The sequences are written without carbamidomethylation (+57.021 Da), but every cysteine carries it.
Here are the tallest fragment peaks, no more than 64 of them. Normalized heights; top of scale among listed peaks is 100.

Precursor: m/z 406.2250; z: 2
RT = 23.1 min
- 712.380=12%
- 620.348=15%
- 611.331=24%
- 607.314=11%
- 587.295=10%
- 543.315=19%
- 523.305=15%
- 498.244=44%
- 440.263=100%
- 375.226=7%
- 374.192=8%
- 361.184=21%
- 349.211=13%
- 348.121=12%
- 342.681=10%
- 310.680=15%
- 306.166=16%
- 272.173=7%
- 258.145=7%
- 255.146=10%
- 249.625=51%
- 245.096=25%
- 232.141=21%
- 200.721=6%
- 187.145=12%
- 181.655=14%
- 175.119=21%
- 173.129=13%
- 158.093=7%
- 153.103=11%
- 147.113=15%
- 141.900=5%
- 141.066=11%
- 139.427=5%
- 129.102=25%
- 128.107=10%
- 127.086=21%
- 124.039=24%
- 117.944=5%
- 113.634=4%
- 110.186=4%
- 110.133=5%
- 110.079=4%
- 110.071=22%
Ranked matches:
1) VTLHEGR - 99%
Modifications: none; Molecular formula: C34H58N12O11; Precursor error: +0.8 ppm; Matched intensity: 35%; Backbone bonds with an ion: 6 of 6; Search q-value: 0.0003; Protein match: Uncharacterized RNA pseudouridine synthase Rv1711 (Rv1711, P9WHQ1); Organism: Mycobacterium tuberculosis; Neutral mass: 810.435 Da; Residues the ladder does not order: none
Assigned peaks: {"Imm-H": 110.071, "y1-NH3": 158.093, "a2": 173.129, "y1": 175.119, "y2": 232.141, "y4(2+)": 249.625, "y5(2+)": 306.166, "y3": 361.184, "y4": 498.244, "y5": 611.331, "y6": 712.380}

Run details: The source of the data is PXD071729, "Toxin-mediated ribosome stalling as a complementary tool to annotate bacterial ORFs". In terms of species, the sample is from Mycobacterium tuberculosis H37Rv. enzyme=trypsin. MS instrument: Orbitrap Eclipse.